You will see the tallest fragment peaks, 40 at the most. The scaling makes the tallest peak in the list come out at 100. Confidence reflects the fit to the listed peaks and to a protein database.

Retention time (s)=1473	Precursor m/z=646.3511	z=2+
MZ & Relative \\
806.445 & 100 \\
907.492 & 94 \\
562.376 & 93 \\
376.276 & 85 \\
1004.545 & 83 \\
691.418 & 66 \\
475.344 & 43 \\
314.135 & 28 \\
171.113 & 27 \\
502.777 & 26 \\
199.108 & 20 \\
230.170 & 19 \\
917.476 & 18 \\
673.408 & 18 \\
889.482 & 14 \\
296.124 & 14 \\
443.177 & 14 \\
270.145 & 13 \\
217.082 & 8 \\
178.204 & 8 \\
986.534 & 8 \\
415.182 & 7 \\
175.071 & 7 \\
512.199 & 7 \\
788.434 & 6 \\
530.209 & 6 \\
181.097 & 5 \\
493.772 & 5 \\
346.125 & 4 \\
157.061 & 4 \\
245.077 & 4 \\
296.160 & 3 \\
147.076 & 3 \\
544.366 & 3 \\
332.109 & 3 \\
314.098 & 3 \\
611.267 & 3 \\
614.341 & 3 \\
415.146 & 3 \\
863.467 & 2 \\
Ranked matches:
* SSLPTDESVK[TMT6plex] (near certain, 99%)
Modifications: a TMT 6/10/11-plex tag on K10
Monoisotopic mass: 1290.6870 Da
Matched intensity: 94%
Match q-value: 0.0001
Stretches of unproven order: none
What each peak is:
- 147.076: a_2
- 157.061: b_2-18
- 171.113: int PT-28
- 175.071: b_2
- 181.097: int PT-18
- 199.108: int PT
- 217.082: int TD
- 230.170: whole tag
- 245.077: int DE
- 270.145: b_3-18
- 296.124: int PTD-18
- 314.098: int DES-18
- 314.135: int PTD
- 332.109: int DES
- 346.125: int TDE
- 376.276: y_1
- 443.177: int PTDE
- 475.344: y_2
- 493.772: y_7-18^2
- 502.777: y_7^2
- 530.209: int PTDES
- 544.366: y_3-18
- 562.376: y_3
- 673.408: y_4-18
- 691.418: y_4
- 788.434: y_5-18
- 806.445: y_5
- 889.482: y_6-18
- 907.492: y_6
- 986.534: y_7-18
- 1004.545: y_7

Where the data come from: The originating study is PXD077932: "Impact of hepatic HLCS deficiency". Sample origin: Mus musculus. The peptides result from digestion with trypsin. The measurements used Orbitrap Fusion Lumos as the mass spectrometer and HCD for fragmentation.